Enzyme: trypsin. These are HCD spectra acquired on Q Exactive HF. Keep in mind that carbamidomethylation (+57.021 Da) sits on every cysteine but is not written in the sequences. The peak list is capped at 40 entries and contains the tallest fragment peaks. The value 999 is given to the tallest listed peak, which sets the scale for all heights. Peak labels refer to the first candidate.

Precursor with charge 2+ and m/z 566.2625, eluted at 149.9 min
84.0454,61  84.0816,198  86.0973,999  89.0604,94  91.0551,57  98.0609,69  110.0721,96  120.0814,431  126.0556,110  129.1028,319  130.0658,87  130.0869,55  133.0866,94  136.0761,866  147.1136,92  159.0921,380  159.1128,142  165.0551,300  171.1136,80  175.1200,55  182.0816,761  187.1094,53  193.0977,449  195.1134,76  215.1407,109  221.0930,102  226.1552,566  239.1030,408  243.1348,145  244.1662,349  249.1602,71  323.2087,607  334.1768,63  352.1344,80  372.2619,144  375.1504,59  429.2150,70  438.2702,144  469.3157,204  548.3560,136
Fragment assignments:
182.0816 y1 +Y
239.1030 y2 +G
243.1348 b2 +LE
429.2150 b3 +W
221.0930 y2-H2O
334.1768 y3-H2O
215.1407 a2
171.1136 internal IG
352.1344 internal MGY
375.1504 internal WMG
84.0454 Imm-E-H2O
86.0973 Imm-L/I
136.0761 Imm-Y
159.0921 Imm-W
Sequence: LEWMGYIGY (prob. 95%)
Mods: none
Matched intensity: 46%
Neutral mass: 1130.510 Da